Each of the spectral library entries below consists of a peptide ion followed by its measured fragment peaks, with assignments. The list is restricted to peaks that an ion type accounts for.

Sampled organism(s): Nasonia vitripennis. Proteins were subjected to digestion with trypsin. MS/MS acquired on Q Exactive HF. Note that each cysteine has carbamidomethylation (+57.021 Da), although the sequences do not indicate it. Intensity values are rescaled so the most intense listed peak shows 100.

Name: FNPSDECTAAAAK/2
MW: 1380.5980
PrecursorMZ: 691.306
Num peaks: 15
120.081 93 immonium F
129.102 38 y1-H2O
130.086 9 y1-NH3
147.112 32 y1
200.140 9 y2-H2O
234.123 10 a2
245.092 26 b2-NH3
262.118 42 b2
360.226 10 y4
429.162 25 PSDE internal
560.750 100 y11^2+
821.371 12 y8
936.404 30 y9
1023.429 37 y10
1120.499 77 y11
Assignment confidence: confident

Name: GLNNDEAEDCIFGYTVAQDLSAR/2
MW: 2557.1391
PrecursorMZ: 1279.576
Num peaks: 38
229.092 8 NN internal
230.076 2 ND internal
246.155 10 y2
333.187 21 y3
399.195 2 b4
430.159 2 NDEA internal
446.269 30 y4
473.158 3 NNDE internal
497.197 9 b5-NH3
514.227 8 b5
561.299 22 y5
625.255 3 b6-H2O
626.238 9 b6-NH3
689.356 29 y6
696.301 3 b7-H2O
697.275 7 b7-NH3
714.306 4 b7
760.393 75 y7
826.309 4 b8-NH3
843.343 3 b8
859.463 27 y8
940.368 3 b9-H2O
958.370 9 b9
960.507 69 y9
1101.386 4 b10-NH3
1118.393 4 b10
1123.573 26 y10
1162.575 4 y11-H2O
1180.593 96 y11
1310.647 3 y12-NH3
1327.658 100 y12
1440.753 25 y13
1600.772 33 y14
1715.808 40 y15
1844.859 31 y16
1915.895 30 y17
2044.915 10 y18
2159.942 4 y19
Assignment confidence: confident